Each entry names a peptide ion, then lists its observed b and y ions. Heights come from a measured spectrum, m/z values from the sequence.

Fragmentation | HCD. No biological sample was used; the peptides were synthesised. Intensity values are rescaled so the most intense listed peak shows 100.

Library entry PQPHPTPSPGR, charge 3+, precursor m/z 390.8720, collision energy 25
mz[165.100]=1 y3(2+)
mz[175.119]=2 y1
mz[226.119]=27 b2
mz[230.619]=3 b4(2+)
mz[257.143]=21 y5(2+)
mz[279.145]=2 b5(2+)
mz[323.171]=1 b3
mz[329.193]=12 y3
mz[329.669]=26 b6(2+)
mz[356.193]=13 y7(2+)
mz[416.225]=7 y4
mz[421.711]=1 b8(2+)
mz[424.722]=8 y8(2+)
mz[460.230]=31 b4
mz[473.249]=16 y9(2+)
mz[513.278]=100 y5
mz[537.278]=2 y10(2+)
mz[614.326]=6 y6
mz[658.331]=3 b6
mz[711.378]=28 y7

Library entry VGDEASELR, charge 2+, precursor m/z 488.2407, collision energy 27
mz[157.097]=35 b2
mz[175.119]=8 y1
mz[252.642]=1 y4(2+)
mz[272.124]=30 b3
mz[288.203]=19 y2
mz[352.682]=1 y6(2+)
mz[401.167]=11 b4
mz[410.196]=4 y7(2+)
mz[417.246]=10 y3
mz[438.707]=2 y8(2+)
mz[472.204]=5 b5
mz[504.278]=58 y4
mz[559.236]=1 b6
mz[575.315]=71 y5
mz[688.278]=1 b7
mz[704.357]=30 y6
mz[801.362]=3 b8
mz[819.384]=46 y7
mz[876.406]=100 y8

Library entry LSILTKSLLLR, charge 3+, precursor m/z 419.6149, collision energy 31
mz[175.119]=17 y1
mz[201.123]=48 b2
mz[288.203]=9 y2
mz[314.207]=12 b3
mz[365.253]=20 y6(2+)
mz[401.287]=19 y3
mz[415.777]=23 y7(2+)
mz[427.292]=2 b4
mz[472.319]=42 y8(2+)
mz[514.371]=19 y4
mz[528.861]=16 y9(2+)
mz[572.377]=33 y10(2+)
mz[601.403]=100 y5
mz[656.434]=2 b6
mz[729.498]=49 y6
mz[743.466]=1 b7
mz[830.546]=83 y7
mz[856.550]=1 b8
mz[943.630]=37 y8

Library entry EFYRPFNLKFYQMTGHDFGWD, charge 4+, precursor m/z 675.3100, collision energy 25
mz[134.045]=100 y1
mz[277.118]=3 b2
mz[320.124]=9 y2
mz[545.277]=3 b12(3+)
mz[598.317]=4 b9(2+)
mz[641.647]=4 b15(3+)
mz[671.851]=5 b10(2+)
mz[687.333]=5 b16(3+)
mz[693.336]=3 b5
mz[725.675]=19 b17(3+)
mz[753.382]=9 b11(2+)
mz[753.686]=5 y18(3+)
mz[774.698]=11 b18(3+)
mz[793.705]=40 b19(3+)
mz[808.041]=8 y19(3+)
mz[817.412]=7 b12(2+)
mz[840.404]=25 b6
mz[855.732]=12 b20(3+)
mz[857.063]=8 y20(3+)
mz[882.932]=5 b13(2+)
mz[954.447]=4 b7
mz[1030.496]=3 b16(2+)
mz[1067.531]=7 b8
mz[1190.054]=9 b19(2+)

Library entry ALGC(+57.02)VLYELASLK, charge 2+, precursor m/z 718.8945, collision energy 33
mz[147.113]=25 y1
mz[185.128]=38 b2
mz[242.150]=29 b3
mz[260.197]=21 y2
mz[347.229]=32 y3
mz[418.266]=13 y4
mz[531.350]=15 y5
mz[660.393]=24 y6
mz[823.456]=83 y7
mz[936.540]=100 y8
mz[1035.609]=47 y9
mz[1252.661]=72 y11

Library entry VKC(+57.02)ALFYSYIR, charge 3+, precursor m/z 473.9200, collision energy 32
mz[175.119]=50 y1
mz[228.171]=4 b2
mz[286.665]=1 b5(2+)
mz[288.203]=19 y2
mz[351.184]=1 y5(2+)
mz[388.201]=2 b3
mz[451.266]=29 y3
mz[459.238]=5 b4
mz[538.298]=100 y4
mz[572.323]=11 b5
mz[623.320]=1 b10(2+)
mz[660.842]=1 y10(2+)
mz[701.362]=58 y5
mz[719.391]=19 b6
mz[848.430]=12 y6
mz[882.454]=1 b7
mz[961.514]=2 y7

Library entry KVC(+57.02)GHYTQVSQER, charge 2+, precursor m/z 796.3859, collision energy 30
mz[175.119]=22 y1
mz[519.252]=20 y4
mz[574.278]=8 y9(2+)
mz[582.282]=27 b5
mz[618.321]=6 y5
mz[682.804]=100 y11(2+)
mz[732.338]=41 y12(2+)
mz[745.345]=11 b6
mz[746.379]=24 y6
mz[847.427]=55 y7
mz[1010.490]=68 y8
mz[1073.520]=8 b9
mz[1147.549]=20 y9
mz[1204.571]=35 y10
mz[1364.601]=28 y11

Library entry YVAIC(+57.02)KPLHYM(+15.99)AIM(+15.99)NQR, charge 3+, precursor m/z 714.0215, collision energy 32
mz[175.119]=17 y1
mz[263.139]=100 b2
mz[303.178]=4 y2
mz[334.176]=65 b3
mz[417.220]=6 y3
mz[447.260]=9 b4
mz[529.742]=3 y8(2+)
mz[541.794]=2 b9(2+)
mz[564.256]=9 y4
mz[598.271]=15 y9(2+)
mz[623.326]=2 b10(2+)
mz[654.813]=2 y10(2+)
mz[677.340]=8 y5
mz[696.844]=1 b11(2+)
mz[703.339]=39 y11(2+)
mz[732.362]=3 b12(2+)
mz[735.386]=25 b6
mz[748.377]=15 y6
mz[767.387]=28 y12(2+)
mz[847.402]=34 y13(2+)
mz[895.412]=12 y7
mz[903.944]=19 y14(2+)
mz[939.463]=45 y15(2+)
mz[988.997]=2 y16(2+)
mz[1058.476]=11 y8
mz[1082.582]=4 b9
mz[1195.535]=5 y9
mz[1405.672]=12 y11

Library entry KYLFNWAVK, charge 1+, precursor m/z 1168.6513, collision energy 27
mz[617.341]=18 y5
mz[852.440]=31 b6
mz[877.493]=16 y7
mz[923.477]=54 b7
mz[1022.546]=100 b8
mz[1040.556]=30 y8

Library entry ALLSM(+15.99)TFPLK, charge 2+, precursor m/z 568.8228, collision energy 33
mz[147.113]=18 y1
mz[185.128]=77 b2
mz[260.197]=8 y2
mz[298.213]=7 b3
mz[357.250]=100 y3
mz[376.704]=3 y6(2+)
mz[385.245]=2 b4
mz[420.220]=6 y7(2+)
mz[476.762]=7 y8(2+)
mz[504.318]=18 y4
mz[532.280]=1 b5
mz[605.366]=17 y5
mz[633.328]=1 b6
mz[752.401]=15 y6
mz[780.396]=1 b7
mz[839.433]=61 y7
mz[952.517]=35 y8
mz[1065.601]=1 y9

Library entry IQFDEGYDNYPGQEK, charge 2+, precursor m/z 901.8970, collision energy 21
mz[147.113]=5 y1
mz[242.150]=67 b2
mz[276.155]=9 y2
mz[389.218]=13 b3
mz[404.214]=2 y3
mz[461.235]=6 y4
mz[504.245]=10 b4
mz[558.288]=100 y5
mz[633.288]=13 b5
mz[650.278]=2 y11(2+)
mz[690.309]=4 b6
mz[707.792]=1 y12(2+)
mz[721.352]=14 y6
mz[781.326]=28 y13(2+)
mz[835.394]=14 y7
mz[845.355]=15 y14(2+)
mz[853.373]=9 b7
mz[950.421]=23 y8
mz[968.400]=6 b8
mz[1082.443]=6 b9
mz[1113.485]=10 y9
mz[1170.506]=31 y10
mz[1245.506]=34 b10
mz[1299.549]=14 y11
mz[1342.559]=2 b11
mz[1399.580]=1 b12
mz[1414.576]=21 y12
mz[1527.639]=3 b13
mz[1561.644]=56 y13
mz[1656.681]=3 b14